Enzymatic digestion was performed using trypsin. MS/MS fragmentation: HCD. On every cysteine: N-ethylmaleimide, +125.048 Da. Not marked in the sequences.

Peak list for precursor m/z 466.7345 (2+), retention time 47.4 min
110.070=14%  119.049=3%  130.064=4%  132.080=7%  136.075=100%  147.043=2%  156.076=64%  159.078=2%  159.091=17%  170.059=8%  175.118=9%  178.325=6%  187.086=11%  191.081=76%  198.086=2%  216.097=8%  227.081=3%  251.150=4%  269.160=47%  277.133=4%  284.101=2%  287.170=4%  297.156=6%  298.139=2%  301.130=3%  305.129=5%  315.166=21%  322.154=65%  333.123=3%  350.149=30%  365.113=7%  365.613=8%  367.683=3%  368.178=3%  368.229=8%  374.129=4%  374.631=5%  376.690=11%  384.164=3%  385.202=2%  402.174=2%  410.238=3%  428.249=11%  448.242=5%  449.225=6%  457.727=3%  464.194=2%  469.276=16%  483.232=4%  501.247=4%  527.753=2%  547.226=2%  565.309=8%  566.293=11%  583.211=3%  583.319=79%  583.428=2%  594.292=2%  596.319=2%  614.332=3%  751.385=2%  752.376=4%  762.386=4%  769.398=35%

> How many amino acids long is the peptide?
Residue count: 7.

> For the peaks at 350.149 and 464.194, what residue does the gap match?
Observed difference: 114.045. Matching residue: asparagine (N). Residue mass: 114.043.

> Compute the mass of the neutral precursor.
Take the m/z, subtract 1.00728, multiply what remains by 2, and you get 931.454 Da.

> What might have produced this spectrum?
#1 YWNTVIH: 0.99

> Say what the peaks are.
136.075: Y immonium; 583.319: y5; 322.154: a2; 156.076: y1; 269.160: y2; 769.398: y6; 350.149: b2; 315.166: internal-NTV; 159.091: W immonium; 469.276: y4; 110.070: H immonium; 566.293: y5-NH3; 376.690: y6-NH3++; 428.249: internal-NTVI; 216.097: internal-NT; 565.309: y5-H2O; 368.229: y3; 297.156: internal-NTV-H2O; 251.150: y2-H2O; 752.376: y6-NH3; 501.247: internal-WNTV; 301.130: internal-WN; 384.164: internal-WNT-H2O; 457.727: p-H2O++; 464.194: b3; 402.174: internal-WNT; 751.385: y6-H2O; 385.202: y6++; 198.086: internal-NT-H2O; 547.226: b4-H2O